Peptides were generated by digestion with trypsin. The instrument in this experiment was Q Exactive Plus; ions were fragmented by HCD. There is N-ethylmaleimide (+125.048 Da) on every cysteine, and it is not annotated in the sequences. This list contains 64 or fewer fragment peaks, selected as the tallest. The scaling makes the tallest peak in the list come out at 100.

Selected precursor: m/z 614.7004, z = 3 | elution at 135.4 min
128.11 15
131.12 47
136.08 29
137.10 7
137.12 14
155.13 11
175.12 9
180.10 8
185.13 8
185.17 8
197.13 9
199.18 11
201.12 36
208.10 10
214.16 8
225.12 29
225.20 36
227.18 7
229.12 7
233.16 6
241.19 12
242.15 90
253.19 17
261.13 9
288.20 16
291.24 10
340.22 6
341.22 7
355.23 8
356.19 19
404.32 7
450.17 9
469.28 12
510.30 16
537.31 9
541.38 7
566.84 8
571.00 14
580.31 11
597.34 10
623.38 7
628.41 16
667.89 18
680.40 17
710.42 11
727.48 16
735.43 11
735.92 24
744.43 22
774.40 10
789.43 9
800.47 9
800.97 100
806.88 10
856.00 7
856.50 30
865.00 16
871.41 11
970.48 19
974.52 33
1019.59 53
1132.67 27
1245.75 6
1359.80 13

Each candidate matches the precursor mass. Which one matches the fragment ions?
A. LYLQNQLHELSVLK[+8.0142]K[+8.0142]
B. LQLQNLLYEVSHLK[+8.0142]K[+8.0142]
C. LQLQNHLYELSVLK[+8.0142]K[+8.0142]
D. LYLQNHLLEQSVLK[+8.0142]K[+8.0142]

The answer is B, LQLQNLLYEVSHLK[+8.0142]K[+8.0142]. A count of matched b and y ions gives 4 for A, 21 for B, 13 for C and 4 for D.

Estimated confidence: very strong
Peak identities:
mz,ion
800.97,y13++
242.15,b2
1019.59,y8
201.12,int(EV-CO)
225.12,b2-NH3
136.08,Y immonium
1132.67,y9
735.92,y12-NH3++
744.43,y12++
356.19,int(LQN)
680.40,y11++
628.41,y5
510.30,y8++
727.48,y6
865.00,y14++
137.12,y1-H2O
1359.80,y11
469.28,int(LQNL)
155.13,y1
580.31,b5-NH3
710.42,b6
199.18,int(LL-CO)
735.43,y12-H2O++
597.34,b5
291.24,y2
355.23,b3
566.84,y9++
214.16,a2
229.12,int(EV)
227.18,int(LL)
856.00,y14-H2O++
541.38,y4
404.32,y3
341.22,int(NLL)
623.38,y10++
1245.75,y10